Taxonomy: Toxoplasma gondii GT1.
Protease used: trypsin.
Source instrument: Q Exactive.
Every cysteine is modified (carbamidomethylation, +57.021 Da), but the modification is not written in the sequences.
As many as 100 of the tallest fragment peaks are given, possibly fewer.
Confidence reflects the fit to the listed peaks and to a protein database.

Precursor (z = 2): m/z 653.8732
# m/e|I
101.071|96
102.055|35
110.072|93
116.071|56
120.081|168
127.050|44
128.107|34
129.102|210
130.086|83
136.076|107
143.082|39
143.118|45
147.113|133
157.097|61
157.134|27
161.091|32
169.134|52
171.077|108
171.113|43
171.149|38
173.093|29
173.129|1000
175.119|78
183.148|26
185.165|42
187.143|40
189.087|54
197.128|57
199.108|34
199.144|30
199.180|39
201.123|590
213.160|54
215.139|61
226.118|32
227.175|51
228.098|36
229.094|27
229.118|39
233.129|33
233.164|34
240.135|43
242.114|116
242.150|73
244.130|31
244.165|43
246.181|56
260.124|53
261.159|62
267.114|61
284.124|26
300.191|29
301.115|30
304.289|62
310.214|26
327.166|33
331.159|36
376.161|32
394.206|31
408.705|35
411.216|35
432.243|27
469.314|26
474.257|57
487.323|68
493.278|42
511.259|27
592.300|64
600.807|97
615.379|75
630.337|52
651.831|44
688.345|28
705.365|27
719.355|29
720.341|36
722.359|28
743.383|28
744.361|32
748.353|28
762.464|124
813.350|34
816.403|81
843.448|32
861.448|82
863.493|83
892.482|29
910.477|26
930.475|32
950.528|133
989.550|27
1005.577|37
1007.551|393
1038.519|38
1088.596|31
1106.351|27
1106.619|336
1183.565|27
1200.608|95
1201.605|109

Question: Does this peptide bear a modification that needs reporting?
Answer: No, none.

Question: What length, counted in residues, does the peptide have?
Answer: 12 residues.

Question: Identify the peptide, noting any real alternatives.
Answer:
#1 TVVGSTFQQIVK (firm)

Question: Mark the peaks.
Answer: imm. Q 101.071, imm. F 120.081, y1-H2O 129.102, y1-NH3 130.086, y1 147.113, int VG 157.097, int ST-CO 161.091, int ST-H2O 171.077, int VV-CO 171.149, a2 173.129, int IV-CO 185.165, int ST 189.087, int VV 199.144, b2 201.123, int IV 213.160, int VGS-H2O 226.118, int QI 242.150, int VGS 244.130, y2 246.181, b3 300.191, y4-H2O 469.314, y4 487.323, y5 615.379, y7 863.493, b9-H2O 930.475, y8 950.528, y9 1007.551, y10 1106.619

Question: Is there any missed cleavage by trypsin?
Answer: None were missed.